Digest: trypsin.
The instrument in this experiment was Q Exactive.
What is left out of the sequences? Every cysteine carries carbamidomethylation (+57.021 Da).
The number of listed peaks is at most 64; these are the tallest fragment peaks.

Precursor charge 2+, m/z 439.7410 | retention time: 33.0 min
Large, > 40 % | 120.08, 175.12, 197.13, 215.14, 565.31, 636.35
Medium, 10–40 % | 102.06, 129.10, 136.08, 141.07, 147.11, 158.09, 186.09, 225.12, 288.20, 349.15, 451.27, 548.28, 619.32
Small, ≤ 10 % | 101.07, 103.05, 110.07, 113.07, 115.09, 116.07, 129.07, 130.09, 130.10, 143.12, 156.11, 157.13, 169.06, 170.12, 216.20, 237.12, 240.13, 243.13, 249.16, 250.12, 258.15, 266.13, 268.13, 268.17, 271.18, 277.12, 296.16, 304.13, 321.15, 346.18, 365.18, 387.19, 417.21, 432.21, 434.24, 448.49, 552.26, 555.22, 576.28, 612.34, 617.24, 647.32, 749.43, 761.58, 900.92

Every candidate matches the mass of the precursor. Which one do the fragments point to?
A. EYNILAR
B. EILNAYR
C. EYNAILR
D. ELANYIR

D, sequence ELANYIR. For the b and y ions, the match counts are 2 for A, 4 for B, 3 for C and 7 for D.

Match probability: 99%
Marked peaks:
| m/z | ion |
|---|---|
| 636.35 | y5 |
| 175.12 | y1 |
| 215.14 | a2 |
| 565.31 | y4 |
| 451.27 | y3 |
| 186.09 | int AN |
| 136.08 | imm Y |
| 548.28 | y4-NH3 |
| 288.20 | y2 |
| 102.06 | a1 |
| 619.32 | y5-NH3 |
| 349.15 | int ANY |
| 158.09 | y1-NH3 |
| 225.12 | b2-H2O |
| 271.18 | y2-NH3 |
| 434.24 | y3-NH3 |
| 243.13 | b2 |
| 749.43 | y6 |
| 296.16 | b3-H2O |